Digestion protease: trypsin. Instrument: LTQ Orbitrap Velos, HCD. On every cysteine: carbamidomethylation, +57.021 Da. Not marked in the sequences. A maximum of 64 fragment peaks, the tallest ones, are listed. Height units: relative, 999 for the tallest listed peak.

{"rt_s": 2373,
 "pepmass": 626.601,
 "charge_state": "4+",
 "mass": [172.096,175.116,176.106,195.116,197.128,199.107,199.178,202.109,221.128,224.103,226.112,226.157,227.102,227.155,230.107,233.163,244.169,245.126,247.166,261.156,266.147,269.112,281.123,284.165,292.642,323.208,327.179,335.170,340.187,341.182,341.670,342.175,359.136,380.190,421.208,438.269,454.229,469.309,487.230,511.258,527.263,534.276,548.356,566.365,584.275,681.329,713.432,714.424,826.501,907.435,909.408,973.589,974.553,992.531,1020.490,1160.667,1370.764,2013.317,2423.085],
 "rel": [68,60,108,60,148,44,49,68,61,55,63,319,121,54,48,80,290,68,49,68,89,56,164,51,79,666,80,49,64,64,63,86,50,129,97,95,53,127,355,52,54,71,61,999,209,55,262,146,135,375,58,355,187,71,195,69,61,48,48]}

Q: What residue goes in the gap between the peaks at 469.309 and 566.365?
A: Observed difference: 97.056. Matching residue: proline (P). Residue mass: 97.053.

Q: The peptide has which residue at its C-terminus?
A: Lysine (K)

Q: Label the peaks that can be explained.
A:
244.169 y2
469.309 y4
566.365 y5
713.432 y6
973.589 y8
1370.764 y13
226.157 b2
487.230 b4
584.275 b5
292.642 b5++
681.329 b6
907.435 b8
454.229 b8++
199.107 internal-PT
227.102 internal-PE
245.126 internal-FP
323.208 internal-PPK
340.187 internal-PEL
341.182 internal-GPSV
359.136 internal-PTC
421.208 internal-PPPE

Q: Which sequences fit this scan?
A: KPTCPPPELLGGPSVFIFPPKPK
P(correct): 0.99

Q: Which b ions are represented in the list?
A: b2, b4, b5, b6 and b8.

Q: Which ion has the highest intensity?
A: The peak at m/z 566.365 is y5: the last 5 residues (PPKPK), charge 1+.